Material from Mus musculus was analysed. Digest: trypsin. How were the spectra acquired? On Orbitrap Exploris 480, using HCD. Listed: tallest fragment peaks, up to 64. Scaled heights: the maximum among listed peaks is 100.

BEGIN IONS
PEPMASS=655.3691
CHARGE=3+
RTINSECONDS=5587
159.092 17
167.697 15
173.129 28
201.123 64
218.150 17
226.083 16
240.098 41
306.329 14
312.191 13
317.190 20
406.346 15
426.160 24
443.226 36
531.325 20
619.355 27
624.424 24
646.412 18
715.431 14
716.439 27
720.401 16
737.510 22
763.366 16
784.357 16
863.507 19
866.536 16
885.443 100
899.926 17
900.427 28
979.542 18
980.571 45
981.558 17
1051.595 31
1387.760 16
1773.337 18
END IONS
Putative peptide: RLLLQIENVPENQLER (probable, 90%)
Matched intensity: 31%; Bond coverage: 5 of 15; From protein: Guanylate-binding protein 3 (Gbp3, Q61107); Residues: 238-253; Precursor neutral mass: 1963.085 Da; Order not shown by the fragments: R1-Q5, P10-R16
Fragment ions: y_7²⁺ 443.226; b_9-H2O²⁺ 531.325; b_5 624.424; b_6 737.510; b_7 866.536; y_7 885.443; b_8 980.571